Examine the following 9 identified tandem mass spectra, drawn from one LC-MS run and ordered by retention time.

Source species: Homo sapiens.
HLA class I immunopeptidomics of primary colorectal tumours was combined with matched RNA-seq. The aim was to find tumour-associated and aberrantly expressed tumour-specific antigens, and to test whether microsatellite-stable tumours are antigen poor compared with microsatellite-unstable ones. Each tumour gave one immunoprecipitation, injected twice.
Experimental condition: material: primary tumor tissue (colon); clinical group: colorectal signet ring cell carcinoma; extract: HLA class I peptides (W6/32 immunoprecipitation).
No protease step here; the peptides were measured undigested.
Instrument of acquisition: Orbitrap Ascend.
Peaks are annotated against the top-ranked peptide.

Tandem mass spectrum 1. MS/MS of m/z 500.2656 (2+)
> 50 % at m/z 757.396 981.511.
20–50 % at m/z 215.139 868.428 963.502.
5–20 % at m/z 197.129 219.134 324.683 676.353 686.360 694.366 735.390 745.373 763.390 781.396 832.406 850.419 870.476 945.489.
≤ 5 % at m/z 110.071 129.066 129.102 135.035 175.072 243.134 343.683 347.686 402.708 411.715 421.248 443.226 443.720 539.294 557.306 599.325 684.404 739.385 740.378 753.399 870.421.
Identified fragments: 110.07 imm H, 175.07 int SS, 215.14 a(2), 219.13 y(2), 243.13 b(2), 343.68 y(6)++, 347.69 b(6)++, 443.23 y(4), 539.29 b(5)-H2O, 557.31 b(5), 599.33 y(5), 676.35 b(6)-H2O, 686.36 y(6), 694.37 b(6), 739.39 y(7)-H2O, 753.40 a(7), 757.40 y(7), 763.39 b(7)-H2O, 781.40 b(7), 850.42 b(8)-H2O, 868.43 b(8), 870.48 y(8)
Rank 1: EIASRHSSL
Est. probability: 0.99
PTMs: none | Theoretical neutral mass: 998.5145 Da | Order not shown by the fragments: none

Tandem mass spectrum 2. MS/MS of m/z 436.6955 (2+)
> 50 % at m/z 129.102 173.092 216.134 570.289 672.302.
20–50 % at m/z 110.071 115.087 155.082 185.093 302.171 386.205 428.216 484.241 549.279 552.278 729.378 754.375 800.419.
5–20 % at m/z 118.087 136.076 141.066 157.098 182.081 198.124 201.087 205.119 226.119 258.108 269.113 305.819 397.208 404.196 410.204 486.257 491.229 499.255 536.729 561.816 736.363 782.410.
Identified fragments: 136.08 imm Y, 173.09 a(2), 182.08 y(1), 201.09 b(2), 258.11 b(3), 269.11 y(2), 397.21 y(3), 404.20 int GMSK, 484.24 y(4), 672.30 y(6)
Rank 1: AEGMSKSY
Est. probability: 0.99
PTMs: none | Theoretical neutral mass: 871.3746 Da | Order not shown by the fragments: A1-E2

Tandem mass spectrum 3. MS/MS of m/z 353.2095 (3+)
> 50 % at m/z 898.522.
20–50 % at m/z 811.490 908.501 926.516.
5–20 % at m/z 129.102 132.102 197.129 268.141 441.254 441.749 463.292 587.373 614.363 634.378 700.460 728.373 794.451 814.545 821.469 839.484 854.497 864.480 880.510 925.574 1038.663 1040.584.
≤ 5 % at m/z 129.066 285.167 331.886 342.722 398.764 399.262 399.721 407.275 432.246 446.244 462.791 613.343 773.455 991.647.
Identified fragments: 132.10 y(1), 268.14 b(2)-NH3, 285.17 b(2), 634.38 b(5)-NH3, 773.46 y(7), 811.49 a(7), 821.47 b(7)-H2O, 839.48 b(7), 898.52 a(8), 908.50 b(8)-H2O, 926.52 b(8)
Rank 1: QRPIRSTSL
Est. probability: 0.90
PTMs: none | Theoretical neutral mass: 1056.6040 Da | Order not shown by the fragments: Q1-R2, P3-T7

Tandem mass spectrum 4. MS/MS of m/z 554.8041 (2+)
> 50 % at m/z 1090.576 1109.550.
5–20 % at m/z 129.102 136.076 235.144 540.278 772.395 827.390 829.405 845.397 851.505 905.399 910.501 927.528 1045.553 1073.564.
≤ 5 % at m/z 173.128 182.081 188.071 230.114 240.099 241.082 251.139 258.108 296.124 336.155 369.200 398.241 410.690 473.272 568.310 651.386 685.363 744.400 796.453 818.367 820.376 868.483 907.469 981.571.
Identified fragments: 136.08 imm Y, 182.08 y(1), 230.11 a(2), 240.10 b(2)-H2O, 241.08 b(2)-NH3, 258.11 b(2), 296.12 y(2), 398.24 b(7)-H2O++, 568.31 b(5)-H2O, 651.39 y(5), 796.45 b(7)-NH3, 851.51 y(7), 910.50 b(8)-NH3, 927.53 b(8)
Rank 1: QESLKKVNY
Est. probability: 0.99
PTMs: none | Theoretical neutral mass: 1107.5924 Da | Order not shown by the fragments: Q1-E2, S3-L4, K5-V7

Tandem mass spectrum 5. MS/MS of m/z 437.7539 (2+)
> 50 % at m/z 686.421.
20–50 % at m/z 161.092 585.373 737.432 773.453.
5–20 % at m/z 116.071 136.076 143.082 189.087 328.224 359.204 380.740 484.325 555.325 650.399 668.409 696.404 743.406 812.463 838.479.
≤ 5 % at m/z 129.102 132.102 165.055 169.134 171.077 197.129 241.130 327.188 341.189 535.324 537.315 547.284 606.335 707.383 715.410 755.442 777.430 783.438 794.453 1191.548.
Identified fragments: 132.10 y(1), 161.09 a(2), 169.13 int PV-CO, 171.08 b(2)-H2O, 189.09 b(2), 197.13 int PV, 328.22 y(3), 359.20 int TTR, 484.33 y(4), 547.28 b(5), 585.37 y(5), 668.41 y(6)-H2O, 686.42 y(6), 715.41 a(7), 743.41 b(7), 755.44 y(7)-H2O, 773.45 y(7)
Rank 1: TSTTRPVL
Est. probability: 0.99
PTMs: none | Theoretical neutral mass: 873.4920 Da | Order not shown by the fragments: P6-V7

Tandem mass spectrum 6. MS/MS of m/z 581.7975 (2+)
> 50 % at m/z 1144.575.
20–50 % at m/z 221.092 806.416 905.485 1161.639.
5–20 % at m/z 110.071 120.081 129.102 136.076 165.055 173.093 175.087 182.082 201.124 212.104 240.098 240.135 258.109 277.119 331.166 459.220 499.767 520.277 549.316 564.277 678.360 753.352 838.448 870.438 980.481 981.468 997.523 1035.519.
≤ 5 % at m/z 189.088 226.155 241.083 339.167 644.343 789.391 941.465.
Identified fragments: 120.08 imm F, 240.10 b(2)-H2O, 241.08 b(2)-NH3, 258.11 b(2), 331.17 y(5)-NH3++, 339.17 b(3)-H2O, 549.32 y(4), 678.36 y(5), 753.35 b(6)-NH3, 789.39 y(6)-NH3, 806.42 y(6), 905.49 y(7), 980.48 b(8)-NH3
Rank 1: QEVQERLNF
Est. probability: 0.99
PTMs: none | Theoretical neutral mass: 1161.5778 Da | Order not shown by the fragments: Q1-E2, R6-F9

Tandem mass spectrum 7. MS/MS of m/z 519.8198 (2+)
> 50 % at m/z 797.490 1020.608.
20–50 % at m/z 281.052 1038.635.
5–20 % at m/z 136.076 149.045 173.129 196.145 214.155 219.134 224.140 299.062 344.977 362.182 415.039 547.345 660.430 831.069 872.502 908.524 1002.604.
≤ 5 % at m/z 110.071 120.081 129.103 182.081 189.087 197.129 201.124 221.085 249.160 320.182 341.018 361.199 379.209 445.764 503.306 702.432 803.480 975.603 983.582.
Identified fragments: 110.07 imm H, 201.12 y(2)-H2O, 214.16 a(2), 219.13 y(2), 224.14 b(2)-H2O, 320.18 y(3), 361.20 b(3)-H2O, 362.18 b(3)-NH3, 379.21 b(3), 445.76 b(8)-NH3++, 547.35 y(5), 660.43 y(6), 702.43 b(6)-NH3, 797.49 y(7), 803.48 b(7)-NH3, 1038.64 precursor
Rank 1: QLHIKVTSL
Est. probability: 0.99
PTMs: none | Theoretical neutral mass: 1037.6233 Da | Order not shown by the fragments: Q1-L2, K5-V6, S8-L9

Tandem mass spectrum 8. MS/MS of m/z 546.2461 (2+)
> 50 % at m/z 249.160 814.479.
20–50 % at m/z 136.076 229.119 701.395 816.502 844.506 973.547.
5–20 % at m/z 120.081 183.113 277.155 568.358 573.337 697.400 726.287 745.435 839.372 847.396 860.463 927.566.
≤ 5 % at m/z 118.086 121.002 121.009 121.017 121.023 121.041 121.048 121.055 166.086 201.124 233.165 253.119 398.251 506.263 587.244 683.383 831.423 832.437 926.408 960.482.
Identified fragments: 120.08 imm F, 166.09 y(1), 253.12 y(2), 726.29 b(6), 839.37 b(7), 926.41 b(8)
Rank 1: AEEHMQLSF
Est. probability: 0.90
PTMs: none | Theoretical neutral mass: 1090.4753 Da | Order not shown by the fragments: A1-Q6
Likely co-fragmented peptide: YLLQRAVEV, 2+, precursor 545.82. Ions: 118.09 y(1), 277.16 b(2), 573.34 y(5), 701.40 y(6), 745.44 b(6), 814.48 y(7), 844.51 b(7), 927.57 y(8), 973.55 b(8)

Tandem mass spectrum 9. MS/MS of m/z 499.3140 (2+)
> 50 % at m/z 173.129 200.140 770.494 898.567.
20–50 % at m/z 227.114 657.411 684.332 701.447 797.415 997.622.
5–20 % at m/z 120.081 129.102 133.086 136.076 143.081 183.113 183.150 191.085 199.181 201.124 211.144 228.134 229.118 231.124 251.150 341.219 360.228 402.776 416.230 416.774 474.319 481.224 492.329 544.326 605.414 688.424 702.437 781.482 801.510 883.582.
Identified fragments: 120.08 imm F, 200.14 a(2), 228.13 b(2), 341.22 b(3), 360.23 b(6)++, 416.23 y(3), 416.77 b(7)++, 492.33 int LLKH, 544.33 y(4), 657.41 y(5), 701.45 b(6)-H2O, 702.44 b(6)-NH3, 770.49 y(6), 883.58 y(7), 997.62 precursor
Rank 1: NLLLKHLF
Est. probability: 0.99
PTMs: none | Theoretical neutral mass: 996.6120 Da | Order not shown by the fragments: none